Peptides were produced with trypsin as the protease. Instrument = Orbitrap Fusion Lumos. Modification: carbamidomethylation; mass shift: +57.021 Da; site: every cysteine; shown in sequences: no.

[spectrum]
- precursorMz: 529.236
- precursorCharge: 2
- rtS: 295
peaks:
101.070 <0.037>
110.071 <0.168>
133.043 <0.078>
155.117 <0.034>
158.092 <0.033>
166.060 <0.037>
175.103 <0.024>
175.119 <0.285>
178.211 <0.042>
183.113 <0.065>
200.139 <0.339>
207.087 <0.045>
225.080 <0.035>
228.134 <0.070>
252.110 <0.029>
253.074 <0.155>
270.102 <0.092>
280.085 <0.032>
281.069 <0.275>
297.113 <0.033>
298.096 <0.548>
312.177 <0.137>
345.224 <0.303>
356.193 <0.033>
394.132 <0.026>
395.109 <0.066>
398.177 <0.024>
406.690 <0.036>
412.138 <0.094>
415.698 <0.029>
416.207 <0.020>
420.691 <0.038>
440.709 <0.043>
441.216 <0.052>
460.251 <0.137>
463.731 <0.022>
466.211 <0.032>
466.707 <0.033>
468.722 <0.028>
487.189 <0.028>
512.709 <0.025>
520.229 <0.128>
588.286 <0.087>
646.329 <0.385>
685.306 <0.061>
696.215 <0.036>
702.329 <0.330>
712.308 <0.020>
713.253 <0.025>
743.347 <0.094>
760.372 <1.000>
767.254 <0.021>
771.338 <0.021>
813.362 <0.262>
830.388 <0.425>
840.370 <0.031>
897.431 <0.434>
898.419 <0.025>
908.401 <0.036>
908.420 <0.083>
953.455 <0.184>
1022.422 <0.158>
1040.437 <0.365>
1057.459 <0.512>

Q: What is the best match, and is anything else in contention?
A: CHNWDAVR
Match probability: 99%

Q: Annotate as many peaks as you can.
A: y1 +R (175.119) | y3 +AV (345.224) | y4 +D (460.251) | y5 +W (646.329) | y6 +N (760.372) | y7 +H (897.431) | b2 +CH (298.096) | b3 +N (412.138) | y1-NH3 (158.092) | y6-NH3 (743.347) | y7-NH3++ (440.709) | b2-H2O (280.085) | b3-H2O (394.132) | b3-NH3 (395.109) | b5-NH3 (696.215) | b6-NH3 (767.254) | a1 (133.043) | a2 (270.102) | prec-H2O++ (520.229) | prec (1057.459) | HN internal (252.110) | NWDA internal (487.189) | immonium H (110.071)

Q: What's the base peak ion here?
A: The peak at m/z 760.372 comes from y6, that is, the last 6 residues (NWDAVR), charge 1+.

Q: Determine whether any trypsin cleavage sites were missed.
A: The peptide contains none.

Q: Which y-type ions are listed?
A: y1, y3, y4, y5, y6 and y7.